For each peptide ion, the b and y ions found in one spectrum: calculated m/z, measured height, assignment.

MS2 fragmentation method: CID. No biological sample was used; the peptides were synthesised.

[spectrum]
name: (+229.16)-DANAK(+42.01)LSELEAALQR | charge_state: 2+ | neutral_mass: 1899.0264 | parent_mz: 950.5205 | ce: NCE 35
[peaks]
303.178 (I=30) y2
345.197 (I=300) b1
416.234 (I=210) b2
487.299 (I=130) y4
530.277 (I=420) b3
558.336 (I=580) y5
601.314 (I=300) b4
607.335 (I=50) b9^2
671.856 (I=40) b10^2
687.378 (I=180) y6
707.375 (I=40) b11^2
742.893 (I=20) b12^2
771.420 (I=980) b5
800.462 (I=580) y7
884.504 (I=790) b6
929.505 (I=290) y8
971.536 (I=160) b7
1016.537 (I=1000) y9
1100.578 (I=510) b8
1129.621 (I=850) y10
1213.663 (I=250) b9
1299.727 (I=630) y11
1342.705 (I=590) b10
1370.764 (I=410) y12
1413.742 (I=240) b11
1484.779 (I=570) b12
1555.844 (I=570) y14
1597.864 (I=120) b13
1725.922 (I=130) b14

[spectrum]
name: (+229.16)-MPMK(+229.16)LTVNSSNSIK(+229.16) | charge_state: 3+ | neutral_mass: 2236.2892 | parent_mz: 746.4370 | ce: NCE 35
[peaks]
361.211 (I=143) b1
376.276 (I=204) y1
473.785 (I=102) b4^2
489.360 (I=102) y2
489.775 (I=20) y7^2
530.327 (I=102) b5^2
576.392 (I=82) y3
580.850 (I=163) b6^2
589.304 (I=20) b3
589.833 (I=20) y9^2
630.385 (I=204) b7^2
687.406 (I=265) b8^2
690.435 (I=122) y4
730.922 (I=204) b9^2
774.438 (I=61) b10^2
777.467 (I=102) y5
825.004 (I=41) y11^2
831.460 (I=61) b11^2
864.499 (I=122) y6
874.976 (I=163) b12^2
890.524 (I=41) y12^2
931.518 (I=143) b13^2
939.050 (I=1000) y13^2
978.542 (I=143) y7
1077.610 (I=61) y8
1160.694 (I=20) b6
1178.658 (I=41) y9
1291.742 (I=20) y10

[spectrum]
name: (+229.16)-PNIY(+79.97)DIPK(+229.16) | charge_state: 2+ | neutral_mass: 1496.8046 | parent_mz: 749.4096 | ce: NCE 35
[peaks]
376.276 (I=250) y1
441.266 (I=100) b2
472.738 (I=30) y5^2
473.328 (I=530) y2
554.350 (I=70) b3
586.413 (I=620) y3
701.440 (I=570) y4
797.380 (I=40) b4
912.407 (I=1000) b5
944.469 (I=70) y5
1025.491 (I=380) b6
1057.553 (I=60) y6
1122.543 (I=20) b7
1171.596 (I=20) y7

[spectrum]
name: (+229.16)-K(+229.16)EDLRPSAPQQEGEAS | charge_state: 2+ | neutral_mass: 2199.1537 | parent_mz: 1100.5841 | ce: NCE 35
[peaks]
587.428 (I=70) b1
678.406 (I=10) b8^2
716.471 (I=80) b2
790.962 (I=30) b10^2
831.498 (I=1000) b3
845.364 (I=60) y8
854.991 (I=90) b11^2
916.401 (I=20) y9
919.512 (I=280) b12^2
944.582 (I=40) b4
948.023 (I=70) b13^2
1003.433 (I=40) y10
1012.544 (I=240) b14^2
1048.063 (I=220) b15^2
1256.587 (I=40) y12
1284.768 (I=20) b7
1355.805 (I=60) b8
1369.671 (I=890) y13
1484.698 (I=50) y14
1580.916 (I=10) b10
1613.740 (I=20) y15